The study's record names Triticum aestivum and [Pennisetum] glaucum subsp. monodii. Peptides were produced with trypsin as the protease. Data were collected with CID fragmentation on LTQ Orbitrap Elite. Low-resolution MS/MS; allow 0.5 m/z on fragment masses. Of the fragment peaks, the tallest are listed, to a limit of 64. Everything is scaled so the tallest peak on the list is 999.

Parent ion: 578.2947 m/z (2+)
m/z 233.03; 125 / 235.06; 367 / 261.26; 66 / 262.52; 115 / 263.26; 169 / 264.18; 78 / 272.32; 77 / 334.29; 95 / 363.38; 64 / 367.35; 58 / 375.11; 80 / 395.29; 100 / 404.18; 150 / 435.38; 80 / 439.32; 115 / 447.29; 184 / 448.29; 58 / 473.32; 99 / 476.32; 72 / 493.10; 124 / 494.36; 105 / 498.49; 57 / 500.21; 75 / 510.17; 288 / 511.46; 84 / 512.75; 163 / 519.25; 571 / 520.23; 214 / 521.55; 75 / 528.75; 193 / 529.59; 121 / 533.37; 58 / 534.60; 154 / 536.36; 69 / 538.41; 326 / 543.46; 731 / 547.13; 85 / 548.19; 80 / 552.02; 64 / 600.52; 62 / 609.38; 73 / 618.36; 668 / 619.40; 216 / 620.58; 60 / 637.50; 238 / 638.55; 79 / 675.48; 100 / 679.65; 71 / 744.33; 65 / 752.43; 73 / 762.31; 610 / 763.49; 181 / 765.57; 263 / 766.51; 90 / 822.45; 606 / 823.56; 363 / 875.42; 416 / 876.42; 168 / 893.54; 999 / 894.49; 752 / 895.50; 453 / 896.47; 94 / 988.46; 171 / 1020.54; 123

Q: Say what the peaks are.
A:
404.18,y4
519.25,y5 +D
618.36,y6 +V
765.57,y7 +F
822.45,y8 +G
893.54,y9 +A
447.29,y9++
528.75,y10++ +Y
263.26,b2 +VY
334.29,b3 +A
538.41,b5 +GF
637.50,b6 +V
752.43,b7 +D
600.52,y6-H2O
235.06,a2
363.38,a4
609.38,a6
520.23,y5 isotope
638.55,b6 isotope
766.51,y7 isotope
823.56,y8 isotope

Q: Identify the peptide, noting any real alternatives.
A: VYAGFVDTAGR
Certainty: 99%
Other possibilities: none found

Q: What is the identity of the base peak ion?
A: Ion: y9. m/z: 893.54. Corresponds to the last 9 residues (AGFVDTAGR), charge 1+.

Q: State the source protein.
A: Germin-like protein (CFC21_091009, A0A9R1LFF2, Triticum aestivum), residues 130 to 140 (other genes whose proteins hold it: 1).